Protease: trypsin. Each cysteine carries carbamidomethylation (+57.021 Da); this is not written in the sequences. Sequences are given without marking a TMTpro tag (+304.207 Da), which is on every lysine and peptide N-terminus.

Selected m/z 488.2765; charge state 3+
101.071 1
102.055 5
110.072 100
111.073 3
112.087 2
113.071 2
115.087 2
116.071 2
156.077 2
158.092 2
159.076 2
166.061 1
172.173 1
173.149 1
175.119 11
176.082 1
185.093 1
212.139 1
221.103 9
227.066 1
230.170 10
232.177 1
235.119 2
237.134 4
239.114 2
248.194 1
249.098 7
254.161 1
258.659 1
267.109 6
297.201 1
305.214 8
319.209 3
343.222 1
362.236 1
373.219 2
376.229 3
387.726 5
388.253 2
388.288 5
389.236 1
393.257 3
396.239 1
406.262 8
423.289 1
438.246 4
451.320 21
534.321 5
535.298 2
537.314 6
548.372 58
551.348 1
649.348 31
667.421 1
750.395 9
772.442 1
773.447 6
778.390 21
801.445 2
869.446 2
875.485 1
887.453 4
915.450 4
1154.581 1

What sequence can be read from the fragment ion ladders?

The precursor m/z of 488.2765 at charge 3+ translates to a neutral mass of 1461.808 Da.

b series | from N-terminus | start H+ (1.007):
b1 406.262: +405.255 = T with the terminal +304.21
b2 534.321: +128.059 = Q
b3 649.348: +115.027 = D
b4 778.390: +129.042 = E
b5 915.450: +137.060 = H
MH+ - H2O - last b ion: 529.35 = a gap (could be K(+304.21) + P, in either order)

So far the sequence reads TQDEH[gap 529.35], with masses in place of the unread parts.

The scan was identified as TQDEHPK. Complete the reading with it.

529.35 Da is PK(tmtpro), whose residues add up to 529.355.
Calculated mass 1461.807 Da; observed 1461.808 Da.

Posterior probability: 0.99
Ion assignments: imm H at 110.072 | y2 at 548.372 | b3 at 649.348 | b4 at 778.390 | y1 at 451.320 | a4 at 750.395 | tag ion at 305.214 | b1 at 406.262 | internal-EH-H2O at 249.098 | internal-EH at 267.109 | imm E at 102.055 | b2 at 534.321 | b5 at 915.450 | a5 at 887.453 | internal-HP at 235.119 | internal-EH-CO at 239.114 | y3^2 at 343.222 | y3-H2O at 667.421 | imm Q at 101.071